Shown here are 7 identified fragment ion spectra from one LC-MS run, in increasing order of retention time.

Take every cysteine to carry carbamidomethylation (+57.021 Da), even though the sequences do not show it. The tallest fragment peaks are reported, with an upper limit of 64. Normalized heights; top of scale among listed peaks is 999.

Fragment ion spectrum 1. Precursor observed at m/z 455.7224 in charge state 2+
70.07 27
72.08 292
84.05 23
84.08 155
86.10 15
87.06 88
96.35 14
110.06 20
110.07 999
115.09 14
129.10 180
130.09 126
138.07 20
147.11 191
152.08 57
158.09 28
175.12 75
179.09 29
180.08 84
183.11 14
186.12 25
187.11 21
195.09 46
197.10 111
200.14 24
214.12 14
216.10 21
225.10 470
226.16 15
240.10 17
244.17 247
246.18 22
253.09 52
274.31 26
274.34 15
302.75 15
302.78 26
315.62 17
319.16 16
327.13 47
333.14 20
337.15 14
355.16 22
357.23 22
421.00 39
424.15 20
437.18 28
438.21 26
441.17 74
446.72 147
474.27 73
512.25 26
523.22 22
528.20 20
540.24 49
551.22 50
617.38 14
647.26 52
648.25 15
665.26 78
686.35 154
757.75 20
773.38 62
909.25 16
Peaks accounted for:
147.11 → y1
246.18 → y2
474.27 → y4
686.35 → y6
773.38 → y7
225.10 → b2
437.18 → b4
551.22 → b5
665.26 → b6
333.14 → b6++
129.10 → y1-H2O
130.09 → y1-NH3
647.26 → b6-H2O
648.25 → b6-NH3
197.10 → a2
446.72 → p-H2O++
186.12 → int(NV-CO)
214.12 → int(NV)
327.13 → int(PDN)
441.17 → int(PDNN)
540.24 → int(PDNNV)
70.07 → imm. P
72.08 → imm. V
84.08 → imm. K-NH3
87.06 → imm. N
110.07 → imm. H
Best match: HSPDNNVK - 99%

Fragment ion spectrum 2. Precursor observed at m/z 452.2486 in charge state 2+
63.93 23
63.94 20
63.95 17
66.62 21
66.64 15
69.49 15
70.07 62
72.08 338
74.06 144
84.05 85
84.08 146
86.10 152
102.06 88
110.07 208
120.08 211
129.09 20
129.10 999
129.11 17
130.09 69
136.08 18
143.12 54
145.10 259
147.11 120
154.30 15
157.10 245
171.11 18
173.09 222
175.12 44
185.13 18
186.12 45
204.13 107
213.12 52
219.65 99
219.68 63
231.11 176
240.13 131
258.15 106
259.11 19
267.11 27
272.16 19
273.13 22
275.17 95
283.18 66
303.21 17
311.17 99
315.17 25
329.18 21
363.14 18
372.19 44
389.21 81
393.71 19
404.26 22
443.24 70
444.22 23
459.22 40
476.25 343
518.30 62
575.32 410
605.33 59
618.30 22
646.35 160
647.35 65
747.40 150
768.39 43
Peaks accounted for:
147.11 → y1
204.13 → y2
275.17 → y3
389.21 → y4
476.25 → y5
575.32 → y6
646.35 → y7
747.40 → y8
157.10 → b2
258.15 → b3
329.18 → b4
130.09 → y1-NH3
186.12 → y2-H2O
372.19 → y4-NH3
459.22 → y5-NH3
240.13 → b3-H2O
311.17 → b4-H2O
129.10 → a2
443.24 → p-H2O++
143.12 → int(AV-CO)
145.10 → int(TA-CO)
171.11 → int(AV)
173.09 → int(TA)
272.16 → int(VTA)
72.08 → imm. V
74.06 → imm. T
84.08 → imm. K-NH3
Best match: GVTAVSNAGK - 99%

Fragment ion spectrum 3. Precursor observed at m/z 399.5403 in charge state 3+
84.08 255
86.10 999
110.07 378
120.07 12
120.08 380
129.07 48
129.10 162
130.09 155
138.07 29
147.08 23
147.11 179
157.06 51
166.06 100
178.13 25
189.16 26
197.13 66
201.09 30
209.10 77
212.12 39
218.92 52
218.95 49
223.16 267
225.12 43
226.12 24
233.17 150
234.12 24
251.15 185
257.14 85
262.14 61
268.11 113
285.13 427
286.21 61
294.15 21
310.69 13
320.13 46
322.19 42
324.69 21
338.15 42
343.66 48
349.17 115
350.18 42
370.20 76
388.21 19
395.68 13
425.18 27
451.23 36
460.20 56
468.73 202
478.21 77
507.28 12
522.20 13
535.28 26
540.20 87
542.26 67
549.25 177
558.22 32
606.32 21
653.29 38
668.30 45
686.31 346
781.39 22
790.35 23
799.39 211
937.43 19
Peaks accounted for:
147.11 → y1
262.14 → y2
349.17 → y3
478.21 → y4
549.25 → y5
686.31 → y6
343.66 → y6++
799.39 → y7
468.73 → y8++
542.26 → y9++
324.69 → b5++
129.10 → y1-H2O
130.09 → y1-NH3
460.20 → y4-H2O
668.30 → y6-H2O
781.39 → y7-H2O
233.17 → a2
201.09 → int(AE)
209.10 → int(HA)
223.16 → int(HI-CO)
251.15 → int(HI)
257.14 → int(FH-CO)
285.13 → int(FH)
320.13 → int(HAE-H2O)
322.19 → int(IHA)
338.15 → int(HAE)
388.21 → int(HIH)
425.18 → int(HAES)
535.28 → int(FHIH)
84.08 → imm. K-NH3
86.10 → imm. L/I
110.07 → imm. H
120.08 → imm. F
Best match: IFHIHAESDK - 99%

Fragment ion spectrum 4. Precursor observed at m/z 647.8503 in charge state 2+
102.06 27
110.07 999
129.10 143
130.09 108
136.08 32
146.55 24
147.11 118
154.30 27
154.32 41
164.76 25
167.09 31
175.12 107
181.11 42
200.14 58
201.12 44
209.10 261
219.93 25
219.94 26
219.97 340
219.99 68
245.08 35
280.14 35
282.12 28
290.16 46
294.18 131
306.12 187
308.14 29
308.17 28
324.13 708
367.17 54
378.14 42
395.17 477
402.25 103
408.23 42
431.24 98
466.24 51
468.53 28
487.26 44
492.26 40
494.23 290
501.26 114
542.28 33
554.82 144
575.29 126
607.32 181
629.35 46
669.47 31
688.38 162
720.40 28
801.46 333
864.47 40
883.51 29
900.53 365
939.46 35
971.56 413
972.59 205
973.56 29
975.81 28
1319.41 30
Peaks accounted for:
147.11 → y1
294.18 → y2
431.24 → y3
575.29 → y5
688.38 → y6
801.46 → y7
900.53 → y8
971.56 → y9
554.82 → y10++
324.13 → b3
395.17 → b4
494.23 → b5
607.32 → b6
720.40 → b7
864.47 → b9
501.26 → b10++
129.10 → y1-H2O
130.09 → y1-NH3
883.51 → y8-NH3
306.12 → b3-H2O
492.26 → b10-H2O++
367.17 → a4
466.24 → a5
181.11 → int(AH-CO)
209.10 → int(AH)
280.14 → int(AHA)
282.12 → int(GSH)
308.17 → int(HAV)
110.07 → imm. H
Best match: DAHAVIIGSHFK - 99%

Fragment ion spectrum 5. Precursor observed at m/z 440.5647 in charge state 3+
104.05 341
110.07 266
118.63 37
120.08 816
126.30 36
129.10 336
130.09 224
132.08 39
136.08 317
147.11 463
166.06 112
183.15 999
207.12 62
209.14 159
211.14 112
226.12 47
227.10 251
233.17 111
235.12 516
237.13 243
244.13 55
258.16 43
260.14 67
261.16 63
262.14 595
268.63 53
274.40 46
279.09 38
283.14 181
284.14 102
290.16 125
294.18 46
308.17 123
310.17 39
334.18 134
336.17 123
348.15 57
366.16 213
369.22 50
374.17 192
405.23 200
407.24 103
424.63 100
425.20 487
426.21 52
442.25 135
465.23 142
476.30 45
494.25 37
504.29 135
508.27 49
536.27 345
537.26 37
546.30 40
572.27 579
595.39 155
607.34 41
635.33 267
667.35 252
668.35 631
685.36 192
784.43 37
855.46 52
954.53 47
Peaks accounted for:
147.11 → y1
262.14 → y2
425.20 → y3
572.27 → y4
685.36 → y5
784.43 → y6
855.46 → y7
954.53 → y8
546.30 → y9++
366.16 → b3
465.23 → b4
536.27 → b5
268.63 → b5++
635.33 → b6
129.10 → y1-H2O
130.09 → y1-NH3
244.13 → y2-H2O
667.35 → y5-H2O
348.15 → b3-H2O
508.27 → a5
607.34 → a6
207.12 → int(PH-CO)
209.14 → int(HV-CO)
233.17 → int(LF-CO)
235.12 → int(PH)
237.13 → int(HV)
261.16 → int(LF)
308.17 → int(HVA)
334.18 → int(PHV)
405.23 → int(PHVA)
407.24 → int(HVAV)
504.29 → int(PHVAV)
104.05 → imm. M
110.07 → imm. H
120.08 → imm. F
136.08 → imm. Y
Best match: MPHVAVLFYDK - 99%

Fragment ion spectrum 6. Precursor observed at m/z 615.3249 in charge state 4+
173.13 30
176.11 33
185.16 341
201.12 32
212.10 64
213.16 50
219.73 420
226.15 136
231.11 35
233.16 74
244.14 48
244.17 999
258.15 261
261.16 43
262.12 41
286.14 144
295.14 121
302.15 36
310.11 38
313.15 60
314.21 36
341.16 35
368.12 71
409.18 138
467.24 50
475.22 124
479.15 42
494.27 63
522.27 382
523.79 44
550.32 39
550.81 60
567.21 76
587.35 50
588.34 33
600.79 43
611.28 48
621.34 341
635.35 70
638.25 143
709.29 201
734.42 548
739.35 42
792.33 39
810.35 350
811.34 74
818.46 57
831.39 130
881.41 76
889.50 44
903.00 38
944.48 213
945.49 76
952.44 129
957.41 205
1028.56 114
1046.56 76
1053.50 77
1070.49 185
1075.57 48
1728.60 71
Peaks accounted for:
244.17 → y2
611.28 → y5
739.35 → y6
881.41 → y8
952.44 → y9
1053.50 → y10
600.79 → y11++
213.16 → b2
522.27 → b5
621.34 → b6
734.42 → b7
1046.56 → b10
523.79 → b10++
226.15 → y2-H2O
1028.56 → b10-H2O
185.16 → a2
494.27 → a5
173.13 → int(TV-CO)
201.12 → int(TV)
212.10 → int(PN)
233.16 → int(IF-CO)
261.16 → int(IF)
286.14 → int(IDG)
295.14 → int(PNT-H2O)
310.11 → int(DGH)
313.15 → int(PNT)
368.12 → int(HDD)
409.18 → int(DGHV)
Best match: VIDGHVIPNTVIFTAAAQHDDPK - 99%

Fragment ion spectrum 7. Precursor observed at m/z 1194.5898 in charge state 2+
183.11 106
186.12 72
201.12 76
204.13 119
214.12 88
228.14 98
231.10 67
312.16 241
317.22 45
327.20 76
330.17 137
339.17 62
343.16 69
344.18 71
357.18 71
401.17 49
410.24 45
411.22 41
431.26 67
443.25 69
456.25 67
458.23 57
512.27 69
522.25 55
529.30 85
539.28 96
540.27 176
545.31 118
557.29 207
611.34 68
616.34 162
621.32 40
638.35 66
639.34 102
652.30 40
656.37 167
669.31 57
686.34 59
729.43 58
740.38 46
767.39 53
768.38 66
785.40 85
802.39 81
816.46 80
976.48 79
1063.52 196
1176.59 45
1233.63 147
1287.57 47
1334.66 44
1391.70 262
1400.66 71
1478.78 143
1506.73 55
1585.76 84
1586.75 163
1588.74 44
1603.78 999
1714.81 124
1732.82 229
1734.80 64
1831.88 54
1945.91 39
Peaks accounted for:
204.13 → y2
317.22 → y3
431.26 → y4
545.31 → y5
616.34 → y6
729.43 → y7
816.46 → y8
976.48 → y9
1063.52 → y10
1176.59 → y11
1233.63 → y12
1334.66 → y13
1391.70 → y14
1506.73 → y15
1603.78 → y16
802.39 → y16++
1732.82 → y17
1831.88 → y18
201.12 → b2
330.17 → b3
443.25 → b4
557.29 → b5
656.37 → b6
785.40 → b7
186.12 → y2-H2O
1585.76 → y16-H2O
1586.75 → y16-NH3
1714.81 → y17-H2O
183.11 → b2-H2O
312.16 → b3-H2O
539.28 → b5-H2O
540.27 → b5-NH3
638.35 → b6-H2O
639.34 → b6-NH3
767.39 → b7-H2O
768.38 → b7-NH3
529.30 → a5
214.12 → int(NV)
228.14 → int(LN)
231.10 → int(TE)
327.20 → int(LNV)
339.17 → int(ELN-H2O)
343.16 → int(NVE)
344.18 → int(TEL)
357.18 → int(ELN)
456.25 → int(ELNV)
458.23 → int(TELN)
Best match: VTELNVEPDGTGLSCSLANNIGK - 99%

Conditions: The material is from Drosophila melanogaster. Experimental condition: material: flight muscle. Proteins were subjected to digestion with trypsin. Precursors were fragmented using HCD; instrument: Q Exactive HF.